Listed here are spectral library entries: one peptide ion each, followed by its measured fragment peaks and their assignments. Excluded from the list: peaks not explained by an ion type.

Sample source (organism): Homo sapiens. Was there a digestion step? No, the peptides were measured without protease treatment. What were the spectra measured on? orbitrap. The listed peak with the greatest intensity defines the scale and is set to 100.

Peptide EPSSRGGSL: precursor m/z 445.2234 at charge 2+
86.097	100.0 Imm-L/I
663.342	86.4 y7+
740.329	71.3 b8-H2O+
132.102	61.3 y1+
209.092	54.7 b2-H2O+
653.296	41.8 b7-H2O+
70.066	40.5 Imm-P
576.307	24.9 y6+
760.394	22.3 y8+
219.134	22.1 y2+
539.256	11.6 b5-H2O+
201.123	10.9 y2-H2O+
489.278	10.1 y5+
84.045	7.6 Imm-E-H2O
596.282	5.7 b6-H2O+
Match confidence: 99%

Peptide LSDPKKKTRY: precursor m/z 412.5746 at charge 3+
920.561	100.0 y7+
1122.625	39.8 y9+
86.094	24.8 Imm-L/I
695.418	19.1 y5+
1235.698	14.9 precursor+
136.076	11.4 Imm-Y
567.323	9.5 y4+
226.155	8.7 internal-PK
1035.587	3.9 y8+
173.128	3.4 a2+
439.228	3.3 y3+
823.512	2.3 y6+
452.274	1.9 y7-NH3++
201.123	1.8 b2+
298.139	1.6 b3-H2O+
354.249	1.4 internal-PKK
1104.610	1.4 y9-H2O+
112.087	1.1 Imm-R-NH3
Match confidence: 99%

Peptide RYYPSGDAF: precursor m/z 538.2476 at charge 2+
839.367	100.0 b7+
166.086	44.4 y1+
120.081	41.9 Imm-F
483.234	28.1 b3+
910.402	18.3 b8+
455.239	8.6 a3+
357.141	8.1 internal-PSGD
136.075	6.5 Imm-Y
237.123	6.4 y2+
667.318	6.0 b5+
724.347	5.4 b6+
882.405	3.8 a8+
320.169	3.8 b2+
822.342	3.4 b7-NH3+
563.262	2.3 b4-NH3+
159.076	1.6 internal-DA-CO
649.308	1.6 b5-H2O+
428.177	1.6 internal-PSGDA
187.070	1.5 internal-DA
325.157	1.4 b5-H2O++
88.040	1.2 Imm-D
Match confidence: 99%

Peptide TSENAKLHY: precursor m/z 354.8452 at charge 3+
74.060	100.0 a1+
136.076	69.5 Imm-Y
189.087	61.5 b2+
1062.516	53.5 precursor+
84.045	46.5 Imm-E-H2O
745.397	41.4 y6+
110.072	37.3 Imm-H
961.476	35.2 y8+
319.139	33.9 y2+
217.082	32.3 internal-SE
182.081	26.2 y1+
856.427	23.1 y7-H2O+
631.352	20.2 y5+
84.081	16.9 Imm-K-NH3
171.076	15.7 b2-H2O+
161.092	15.3 a2+
432.223	14.3 y3+
86.097	13.5 Imm-L/I
251.150	12.0 internal-LH
560.319	10.6 y4+
102.055	9.2 Imm-E
87.055	8.9 Imm-N
379.246	7.4 internal-KLH
728.365	7.3 y6-NH3+
874.440	6.6 y7+
450.281	6.4 internal-AKLH
331.125	5.7 internal-SEN
364.687	5.3 y6-NH3++
427.264	5.3 internal-NAKL
314.184	3.2 internal-NAK
226.082	3.0 internal-EN-H2O
244.093	2.4 internal-EN
472.725	2.4 y8-NH3++
402.161	2.3 internal-SENA
Match confidence: 99%